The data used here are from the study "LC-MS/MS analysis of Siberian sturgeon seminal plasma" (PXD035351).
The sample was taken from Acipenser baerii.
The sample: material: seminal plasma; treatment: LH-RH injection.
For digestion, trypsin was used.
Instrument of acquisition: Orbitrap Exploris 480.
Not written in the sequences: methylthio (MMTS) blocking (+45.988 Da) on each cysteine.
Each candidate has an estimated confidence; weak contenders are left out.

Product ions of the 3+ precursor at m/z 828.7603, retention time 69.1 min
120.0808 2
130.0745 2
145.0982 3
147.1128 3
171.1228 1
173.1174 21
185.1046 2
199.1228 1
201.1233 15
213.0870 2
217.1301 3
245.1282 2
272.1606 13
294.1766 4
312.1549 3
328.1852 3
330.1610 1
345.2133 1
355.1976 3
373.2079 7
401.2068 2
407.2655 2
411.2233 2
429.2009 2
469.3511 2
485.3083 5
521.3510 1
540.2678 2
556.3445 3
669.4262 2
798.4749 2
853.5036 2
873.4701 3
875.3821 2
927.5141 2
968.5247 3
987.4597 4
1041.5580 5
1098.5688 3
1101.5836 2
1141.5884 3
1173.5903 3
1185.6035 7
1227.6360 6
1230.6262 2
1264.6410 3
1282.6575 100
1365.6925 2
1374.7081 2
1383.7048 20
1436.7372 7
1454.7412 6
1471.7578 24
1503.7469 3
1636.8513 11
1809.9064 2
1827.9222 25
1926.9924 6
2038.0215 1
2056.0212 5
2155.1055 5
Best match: ETVVEVPNISWEDIGGLEDVKR
P(correct): 90%
Lower-ranked matches: none close
Molecular formula: C109H174N28O38
Bond coverage: 8 of 21
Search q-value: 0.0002
From protein: Transitional endoplasmic reticulum ATPase (VCP, A0AAD8LVR9)
Location: 466-487
Observed mass: 2483.259 Da
Peaks accounted for:
m/z 1827.9222: y(16)
m/z 1383.7048: b(12)
m/z 1926.9924: y(17)
m/z 2056.0212: y(18)
m/z 2155.1055: y(19)
m/z 1503.7469: y(13)
m/z 873.4701: y(8)
m/z 328.1852: internal-VVE
m/z 312.1549: b(3)-H2O
m/z 1230.6262: y(11)
m/z 213.0870: b(2)-H2O
m/z 1365.6925: b(12)-H2O
m/z 411.2233: b(4)-H2O
m/z 1101.5836: y(10)
m/z 1809.9064: y(16)-H2O
m/z 540.2678: b(5)-H2O
m/z 2038.0215: y(18)-H2O
m/z 330.1610: b(3)
Looks chimeric with: ALPFWNEEIAPQIK, charge 2, m/z 828.44; its peaks: y(1) 147.1128, y(4) 485.3083, y(5) 556.3445, y(6) 669.4262, y(7) 798.4749, y(8) 927.5141, b(8) 987.4597, y(9) 1041.5580, y(10) 1227.6360, y(11) 1374.7081, y(12) 1471.7578